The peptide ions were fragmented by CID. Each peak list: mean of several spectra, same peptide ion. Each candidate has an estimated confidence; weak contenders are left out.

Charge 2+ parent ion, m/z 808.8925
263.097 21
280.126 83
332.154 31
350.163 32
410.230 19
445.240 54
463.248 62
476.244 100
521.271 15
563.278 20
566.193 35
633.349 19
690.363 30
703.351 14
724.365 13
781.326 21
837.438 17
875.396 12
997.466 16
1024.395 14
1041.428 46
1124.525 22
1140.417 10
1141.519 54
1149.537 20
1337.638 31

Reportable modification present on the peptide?
Yes. Modification(s): carbamidomethylation on C9.

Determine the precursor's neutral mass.
1615.770 Da, the result of (m/z minus 1.00728) times 2.

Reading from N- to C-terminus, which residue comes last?
Residue: phenylalanine (F).

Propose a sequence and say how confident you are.
VYSLIGGFC(cam)GSPVNF
Confidence in the match: almost certain, 99%

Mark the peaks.
476.244 is y4, 280.126 is y2, 463.248 is b4, 1141.519 is b11, 445.240 is b4-H2O, 1041.428 is y10, 350.163 is b3, 332.154 is b3-H2O, 1337.638 is b13, 690.363 is b7, 263.097 is y2-NH3, 563.278 is y5, 633.349 is b6, 837.438 is b8, 997.466 is b9, 1024.395 is y10-NH3